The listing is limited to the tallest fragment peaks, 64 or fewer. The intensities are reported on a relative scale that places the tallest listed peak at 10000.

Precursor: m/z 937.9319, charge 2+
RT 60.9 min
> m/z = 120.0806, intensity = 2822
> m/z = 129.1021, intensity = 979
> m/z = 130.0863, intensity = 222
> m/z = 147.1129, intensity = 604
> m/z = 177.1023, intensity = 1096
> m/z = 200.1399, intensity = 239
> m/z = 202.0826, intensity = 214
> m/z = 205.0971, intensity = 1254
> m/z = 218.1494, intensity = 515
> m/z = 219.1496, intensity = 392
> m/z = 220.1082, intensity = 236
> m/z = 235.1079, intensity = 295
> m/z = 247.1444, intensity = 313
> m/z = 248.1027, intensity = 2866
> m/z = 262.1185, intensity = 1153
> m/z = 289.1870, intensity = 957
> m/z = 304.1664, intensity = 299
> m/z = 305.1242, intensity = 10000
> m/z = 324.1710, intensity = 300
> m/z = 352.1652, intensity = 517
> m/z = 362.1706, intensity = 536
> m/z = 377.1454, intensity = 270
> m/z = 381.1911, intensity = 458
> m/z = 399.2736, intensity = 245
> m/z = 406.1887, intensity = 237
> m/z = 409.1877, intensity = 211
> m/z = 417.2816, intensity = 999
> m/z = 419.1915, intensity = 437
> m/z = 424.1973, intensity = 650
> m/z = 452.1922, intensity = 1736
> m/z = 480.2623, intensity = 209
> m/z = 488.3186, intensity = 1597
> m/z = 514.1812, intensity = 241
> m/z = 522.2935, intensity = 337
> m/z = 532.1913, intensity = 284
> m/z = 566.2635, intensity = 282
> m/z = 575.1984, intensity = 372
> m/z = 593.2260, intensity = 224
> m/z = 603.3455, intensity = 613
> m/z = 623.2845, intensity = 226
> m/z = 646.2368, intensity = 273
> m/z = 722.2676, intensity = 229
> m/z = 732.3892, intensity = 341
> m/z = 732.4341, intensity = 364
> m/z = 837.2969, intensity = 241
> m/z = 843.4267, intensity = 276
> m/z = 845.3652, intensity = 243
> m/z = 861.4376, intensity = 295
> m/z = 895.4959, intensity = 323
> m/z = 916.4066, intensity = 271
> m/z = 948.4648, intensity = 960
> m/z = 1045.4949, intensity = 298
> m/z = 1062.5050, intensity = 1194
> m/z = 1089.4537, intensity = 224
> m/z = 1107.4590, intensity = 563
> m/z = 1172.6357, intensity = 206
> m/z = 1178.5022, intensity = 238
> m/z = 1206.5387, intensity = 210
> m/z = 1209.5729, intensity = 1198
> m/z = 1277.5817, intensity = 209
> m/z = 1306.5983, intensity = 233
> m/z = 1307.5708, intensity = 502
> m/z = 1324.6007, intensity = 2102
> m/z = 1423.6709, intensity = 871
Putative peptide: (carb)-GFGFVDFNSEEDAKAAK
Assignment confidence: firm, 99%
Calculated mass: 1873.8483 Da; Precursor mass error: +0.5 ppm; Intensity explained: 84%; Bond coverage: 15 of 16; Taxon: Homo sapiens; Precursor neutral mass: 1873.849 Da; Stretches of unproven order: G1-F2
Labelled peaks: [(147.11, "y1+"), (218.15, "y2+"), (289.19, "y3+"), (417.28, "y4+"), (488.32, "y5+"), (603.35, "y6+"), (732.39, "y7+"), (861.44, "y8+"), (948.46, "y9+"), (1062.51, "y10+"), (1209.57, "y11+"), (1324.60, "y12+"), (1423.67, "y13+"), (248.10, "b2+"), (305.12, "b3+"), (452.19, "b4+"), (129.10, "y1-H2O+"), (130.09, "y1-NH3+"), (200.14, "y2-H2O+"), (399.27, "y4-H2O+"), (843.43, "y8-H2O+"), (1306.60, "y12-H2O+"), (1307.57, "y12-NH3+"), (220.11, "a2+"), (424.20, "a4+"), (177.10, "internal FG-CO"), (202.08, "internal NS"), (205.10, "internal FG"), (219.15, "internal FV-CO"), (247.14, "internal FV"), (262.12, "internal FN"), (304.17, "internal GFV"), (352.17, "internal FGF"), (362.17, "internal FVD"), (377.15, "internal DFN"), (419.19, "internal GFVD"), (120.08, "Imm-F")]

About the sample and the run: Organism: Homo sapiens. Experimental condition: clinical group: histologically normal; time: fetal; material: ovary; extract: basic reversed-phase peptide fractionation; method: basic reversed-phase fractionation, LTQ Orbitrap Elite; fraction: 24. Proteolysis: trypsin. Method used for fragmentation: HCD.